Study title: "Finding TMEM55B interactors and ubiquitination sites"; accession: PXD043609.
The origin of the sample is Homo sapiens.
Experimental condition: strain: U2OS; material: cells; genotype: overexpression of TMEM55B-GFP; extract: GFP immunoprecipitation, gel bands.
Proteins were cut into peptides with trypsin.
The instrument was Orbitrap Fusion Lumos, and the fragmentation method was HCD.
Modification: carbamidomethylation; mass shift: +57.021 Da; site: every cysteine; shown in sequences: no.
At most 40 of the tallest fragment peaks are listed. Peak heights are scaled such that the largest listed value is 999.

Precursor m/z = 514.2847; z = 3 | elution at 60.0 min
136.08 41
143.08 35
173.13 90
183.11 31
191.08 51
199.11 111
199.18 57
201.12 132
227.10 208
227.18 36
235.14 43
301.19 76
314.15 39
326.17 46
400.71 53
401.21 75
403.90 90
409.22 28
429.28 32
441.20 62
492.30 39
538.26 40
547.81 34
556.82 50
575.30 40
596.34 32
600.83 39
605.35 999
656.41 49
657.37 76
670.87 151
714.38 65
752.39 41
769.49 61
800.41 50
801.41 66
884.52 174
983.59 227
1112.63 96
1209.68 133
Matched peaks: 173.13 = a2; 183.11 = b2-H2O; 199.11 = int PE-CO; 201.12 = b2; 227.10 = int PE; 301.19 = y3; 314.15 = b3-H2O; 326.17 = int PEV; 403.90 = y11(3+); 429.28 = y4; 441.20 = int PEVD; 492.30 = y9(2+); 547.81 = y10-H2O(2+); 556.82 = y10(2+); 596.34 = y11-H2O(2+); 605.35 = y11(2+); 656.41 = y6; 670.87 = y12(2+); 714.38 = y13(2+); 769.49 = y7; 884.52 = y8; 983.59 = y9; 1112.63 = y10; 1209.68 = y11
Match: ISMPEVDLNLKGPK
Confidence in the match: very strong, 98%
Other candidates: none
Modified residues: none; Mass error: -0.5 ppm; Intensity explained: 80%; Bonds covered: 10 of 13; Protein match: Neuroblast differentiation-associated protein AHNAK (AHNAK, Q09666); Observed mass: 1539.832 Da; Residues the ladder does not order: N9-L10, G12-K14